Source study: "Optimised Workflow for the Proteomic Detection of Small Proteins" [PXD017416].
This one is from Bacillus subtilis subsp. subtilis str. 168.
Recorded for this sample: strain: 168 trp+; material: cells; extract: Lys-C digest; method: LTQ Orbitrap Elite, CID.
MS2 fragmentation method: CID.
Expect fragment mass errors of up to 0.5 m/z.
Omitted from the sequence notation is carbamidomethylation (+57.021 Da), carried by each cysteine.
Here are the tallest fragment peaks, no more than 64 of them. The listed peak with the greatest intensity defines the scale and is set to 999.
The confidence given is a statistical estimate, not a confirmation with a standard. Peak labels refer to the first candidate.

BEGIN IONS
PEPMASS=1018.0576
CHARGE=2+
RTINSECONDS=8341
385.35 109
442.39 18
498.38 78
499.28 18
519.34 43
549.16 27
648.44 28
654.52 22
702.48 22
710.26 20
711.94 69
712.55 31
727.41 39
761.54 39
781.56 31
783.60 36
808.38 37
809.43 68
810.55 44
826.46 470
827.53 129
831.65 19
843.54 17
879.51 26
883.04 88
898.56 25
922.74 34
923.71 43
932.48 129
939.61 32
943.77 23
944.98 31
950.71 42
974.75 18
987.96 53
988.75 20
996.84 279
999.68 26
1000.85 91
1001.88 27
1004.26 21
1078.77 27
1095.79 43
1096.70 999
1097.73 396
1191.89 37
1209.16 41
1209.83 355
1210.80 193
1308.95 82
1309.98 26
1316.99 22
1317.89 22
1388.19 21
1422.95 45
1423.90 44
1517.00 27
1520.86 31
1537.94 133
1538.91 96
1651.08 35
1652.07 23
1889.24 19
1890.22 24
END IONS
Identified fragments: 1096.70 y10, 826.46 b7, 1097.73 y10 M+1, 1209.83 y11, 1210.80 y11 M+1, 1537.94 y14, 932.48 y17++, 827.53 b7 M+1, 385.35 b3, 1538.91 y14 M+1, 1308.95 y12, 498.38 b4, 711.94 y13++, 809.43 b7-NH3, 1422.95 y13, 810.55 b7-NH3 M+1, 1423.90 y13 M+1, 519.34 y5, 761.54 y7, 727.41 b6, 808.38 b7-H2O, 1191.89 y11-H2O, 1651.08 y15, 922.74 b8-NH3, 939.61 b8, 1520.86 y14-NH3, 648.44 y6, 1078.77 y10-H2O, 1517.00 b13, 999.68 y9, 1309.98 y12 M+1, 898.56 y8, 1890.22 b17 M+1, 1652.07 y15 M+1, 1889.24 b17, 499.28 b4 M+1
Ranking:
1. [+43.0058]-EVIIDNVIPTHLESLTAK (85%)
Modifications: carbamylation on the N-terminus
Monoisotopic mass: 2034.0997 Da
Intensity explained: 78%
Backbone bonds with an ion: 13 of 17
Order taken from the database: V2-I3, S14-A17